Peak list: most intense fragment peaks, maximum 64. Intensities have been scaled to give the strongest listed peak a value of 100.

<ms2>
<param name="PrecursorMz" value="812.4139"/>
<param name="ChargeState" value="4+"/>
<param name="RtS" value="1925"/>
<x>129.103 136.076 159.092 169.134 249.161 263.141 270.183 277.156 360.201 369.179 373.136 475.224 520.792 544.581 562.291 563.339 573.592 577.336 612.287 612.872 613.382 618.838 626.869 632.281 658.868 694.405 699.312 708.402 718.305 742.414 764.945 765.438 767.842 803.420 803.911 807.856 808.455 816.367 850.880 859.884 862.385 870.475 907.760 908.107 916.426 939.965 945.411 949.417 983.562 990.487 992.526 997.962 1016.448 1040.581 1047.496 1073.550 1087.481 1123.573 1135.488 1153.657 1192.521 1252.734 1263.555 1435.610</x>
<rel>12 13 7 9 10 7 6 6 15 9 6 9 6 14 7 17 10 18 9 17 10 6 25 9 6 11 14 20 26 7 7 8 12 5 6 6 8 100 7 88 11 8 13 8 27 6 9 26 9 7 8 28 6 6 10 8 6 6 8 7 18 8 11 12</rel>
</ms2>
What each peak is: y(15) 2+ 816.367; y(16) 2+ 859.884; y(18) 2+ 997.962; y(17) 2+ 916.426; y(13) 2+ 718.305; y(8) 949.417; b(12) 2+ 626.869; b(13) 2+ 708.402; y(10) 1192.521; b(11) 2+ 577.336; y(3) 360.201; y(15) 3+ 544.581; y(6) 699.312; immonium Y 136.076; y(13) 1435.610; y(14) 2+ 767.842; y(11) 1263.555; y(7) 862.385; y(16) 3+ 573.592; internal-YI-CO 249.161; y(19) 2+ 1047.496; y(4) 475.224; y(5) 612.287; internal-PVGD 369.179; b(9) 983.562; y(11) 2+ 632.281; y(9) 1135.488; b(15) 2+ 808.455; b(12) 1252.734; b(8) 870.475; b(14) 2+ 764.945; b(11) 1153.657; internal-VY 263.141; b(7) 742.414; immonium W 159.092; y(16)-H2O 2+ 850.880; internal-GLV 270.183; b(10) 2+ 520.792; y(15)-NH3 2+ 807.856; b(4) 373.136; b(10) 1040.581; internal-YI 277.156
Best hit: AGEDKKLQIGLVYISPVGDAGWSYSHDQGR, probability 99%
PTMs: none; Matched intensity: 77%; Bond coverage: 21 of 29; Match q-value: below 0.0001; Protein match: Membrane protein, Bmp family (DVU_1067, Q72D62); Precursor neutral mass: 3245.626 Da

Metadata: Organisms in this study: Nitratidesulfovibrio vulgaris str. Hildenborough and Methanococcus maripaludis S2. The study examines how membrane proteins change when the methanogenic archaeon Methanococcus maripaludis grows in syntrophic coculture with the bacterium Desulfovibrio vulgaris. Monocultures of each partner and cocultures were grown anaerobically in CCMA medium to stationary phase, in 5 biological replicates each, and analysed by label-free proteomics. Sample conditions: material: whole cells; medium: CCMA medium, anaerobic, 37 °C; time: stationary phase. The proteins had been digested by trypsin. Fragment spectra were generated by HCD and measured on Orbitrap Exploris 480.